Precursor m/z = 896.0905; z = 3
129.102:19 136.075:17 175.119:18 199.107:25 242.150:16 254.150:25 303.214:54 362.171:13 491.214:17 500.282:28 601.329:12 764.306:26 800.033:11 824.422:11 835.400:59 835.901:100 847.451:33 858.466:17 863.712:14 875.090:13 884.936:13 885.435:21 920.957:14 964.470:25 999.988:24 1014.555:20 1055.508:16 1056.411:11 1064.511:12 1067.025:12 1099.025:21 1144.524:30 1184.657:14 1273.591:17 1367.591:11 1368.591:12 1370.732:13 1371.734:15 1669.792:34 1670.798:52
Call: GTLQC[Carbamidomethyl]EASAVPSAEFQWYKDDKR (0.60)
Precursor neutral mass: 2685.250 Da
Assignments: 136.075 (imm Y), 175.119 (y1), 254.150 (b3-H2O), 303.214 (y2), 824.422 (y6), 835.400 (y13^2), 835.901 (y13^2 13C), 884.936 (y14^2), 885.435 (y14^2 13C), 1669.792 (y13), 1670.798 (y13 13C)

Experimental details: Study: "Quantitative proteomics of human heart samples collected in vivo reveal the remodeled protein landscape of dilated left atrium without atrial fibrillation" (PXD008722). The sample was sourced from Homo sapiens. The proteins had been digested by trypsin. Instrument used: Q Exactive. Fragmentation used: HCD.